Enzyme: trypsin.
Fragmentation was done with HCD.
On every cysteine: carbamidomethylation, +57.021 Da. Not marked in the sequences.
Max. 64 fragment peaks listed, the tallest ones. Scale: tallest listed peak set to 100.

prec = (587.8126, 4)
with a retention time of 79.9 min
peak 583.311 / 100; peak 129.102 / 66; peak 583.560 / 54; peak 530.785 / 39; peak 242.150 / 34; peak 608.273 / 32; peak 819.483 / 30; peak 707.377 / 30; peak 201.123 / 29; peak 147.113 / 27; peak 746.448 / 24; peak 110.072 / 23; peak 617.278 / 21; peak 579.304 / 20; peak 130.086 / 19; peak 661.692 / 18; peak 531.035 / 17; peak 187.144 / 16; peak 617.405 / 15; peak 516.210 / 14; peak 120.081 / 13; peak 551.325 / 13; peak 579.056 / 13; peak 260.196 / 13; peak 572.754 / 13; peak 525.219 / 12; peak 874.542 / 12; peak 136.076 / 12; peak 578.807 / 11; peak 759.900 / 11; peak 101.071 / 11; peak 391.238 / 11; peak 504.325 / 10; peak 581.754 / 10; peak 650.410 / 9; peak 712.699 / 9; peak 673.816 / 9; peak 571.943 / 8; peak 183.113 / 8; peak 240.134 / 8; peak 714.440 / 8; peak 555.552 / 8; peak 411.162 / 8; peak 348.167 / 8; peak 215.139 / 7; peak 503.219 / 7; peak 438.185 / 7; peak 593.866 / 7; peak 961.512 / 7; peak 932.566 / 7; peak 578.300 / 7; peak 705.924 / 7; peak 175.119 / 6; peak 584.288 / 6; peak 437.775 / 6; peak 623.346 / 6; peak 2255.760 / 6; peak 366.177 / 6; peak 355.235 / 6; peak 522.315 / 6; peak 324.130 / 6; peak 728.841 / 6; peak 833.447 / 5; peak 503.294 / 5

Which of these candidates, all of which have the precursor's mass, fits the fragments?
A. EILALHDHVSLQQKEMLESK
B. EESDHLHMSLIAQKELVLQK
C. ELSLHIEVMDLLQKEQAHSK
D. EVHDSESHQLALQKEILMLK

Candidate D.

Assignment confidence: 0.99
Peaks accounted for:
ion	m/z
precursor-H2O(4+)	583.311
y1-H2O	129.102
precursor-NH3(4+)	583.560
y18(4+)	530.785
int QL	242.150
b11-H2O(2+)	608.273
y18(3+)	707.377
a2	201.123
y1	147.113
y6	746.448
imm. H	110.072
b11(2+)	617.278
y1-NH3	130.086
y17(3+)	661.692
y18(4+) iso1	531.035
y5	617.405
b9-H2O(2+)	516.210
y14(3+)	551.325
y2	260.196
b10-H2O(2+)	572.754
b9(2+)	525.219
y7	874.542
imm. Q	101.071
y3	391.238
y4	504.325
b10(2+)	581.754
y11(2+)	650.410
b12(2+)	673.816
y12(2+)	714.440
y19(4+)	555.552
b3-H2O	348.167
y10(2+)	593.866
y12-NH3(2+)	705.924
y7(2+)	437.775
y16(3+)	623.346
b3	366.177
y13(3+)	522.315
b13-H2O(2+)	728.841